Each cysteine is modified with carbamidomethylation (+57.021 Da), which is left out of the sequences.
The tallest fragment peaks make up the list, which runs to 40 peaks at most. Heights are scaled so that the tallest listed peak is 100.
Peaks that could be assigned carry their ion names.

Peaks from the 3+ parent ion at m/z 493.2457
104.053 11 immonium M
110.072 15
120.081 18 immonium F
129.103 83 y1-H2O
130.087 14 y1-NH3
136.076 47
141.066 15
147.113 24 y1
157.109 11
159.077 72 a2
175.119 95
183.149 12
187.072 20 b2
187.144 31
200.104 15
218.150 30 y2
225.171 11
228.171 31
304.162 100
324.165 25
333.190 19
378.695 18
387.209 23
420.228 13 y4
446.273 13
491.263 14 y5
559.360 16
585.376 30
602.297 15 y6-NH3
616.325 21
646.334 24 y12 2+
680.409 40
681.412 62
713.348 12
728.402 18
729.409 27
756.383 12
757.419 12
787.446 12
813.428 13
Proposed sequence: DAGRPFSQQAAMAK, high, 90%
Molecular formula: C62H100N20O20S | Calculated mass: 1476.7143 Da | Explained intensity: 31% | Order not shown by the fragments: D1-A2, G3-Q9, A11-M12

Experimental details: Sample organism: Streptomyces peucetius subsp. caesius. Cleaved with trypsin. Instrument: Q Exactive HF (fragmentation by HCD).